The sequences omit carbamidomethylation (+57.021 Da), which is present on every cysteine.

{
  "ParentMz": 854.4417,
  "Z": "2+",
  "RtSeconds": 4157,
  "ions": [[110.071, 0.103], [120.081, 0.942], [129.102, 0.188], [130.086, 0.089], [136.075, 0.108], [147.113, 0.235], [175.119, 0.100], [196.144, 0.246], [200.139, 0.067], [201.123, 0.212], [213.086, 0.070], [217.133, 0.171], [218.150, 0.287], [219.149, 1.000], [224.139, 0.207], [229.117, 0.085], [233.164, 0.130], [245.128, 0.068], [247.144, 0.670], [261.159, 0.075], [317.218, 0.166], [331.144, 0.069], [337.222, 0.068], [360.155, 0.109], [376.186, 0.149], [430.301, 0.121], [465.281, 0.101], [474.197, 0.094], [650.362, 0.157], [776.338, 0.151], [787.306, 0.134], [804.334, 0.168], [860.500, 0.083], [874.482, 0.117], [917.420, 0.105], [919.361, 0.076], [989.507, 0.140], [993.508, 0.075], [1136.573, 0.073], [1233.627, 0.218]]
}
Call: VFLDPFDNCGLIVAK
Reliability: 0.99
Calculated monoisotopic mass: 1706.8702 Da
Precursor mass error: -0.8 ppm
Explained intensity: 75%
Bond coverage: 9 of 14
Precursor neutral mass: 1706.869 Da
Order not shown by the fragments: V1-F2, L3-D4, N8-L11
Assigned peaks: Imm-F at 120.081, y1-H2O+ at 129.102, y1-NH3+ at 130.086, y1+ at 147.113, y2-H2O+ at 200.139, y2-NH3+ at 201.123, internal DP at 213.086, internal PF-CO at 217.133, y2+ at 218.150, a2+ at 219.149, internal LD at 229.117, internal FL-CO at 233.164, internal PF at 245.128, b2+ at 247.144, internal FL at 261.159, y3+ at 317.218, internal CGL at 331.144, internal DPF at 360.155, internal FLD at 376.186, y4+ at 430.301, internal PFDN at 474.197, y8+ at 874.482, y9+ at 989.507, y10+ at 1136.573, y11+ at 1233.627

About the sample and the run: The sample was prepared from Homo sapiens. Conditions of this sample: clinical group: histologically normal; time: adult; material: kidney; extract: SDS-PAGE gel protein fractionation; method: gel fractionation, LTQ Orbitrap Velos; fraction: 20. The spectra were recorded with HCD fragmentation.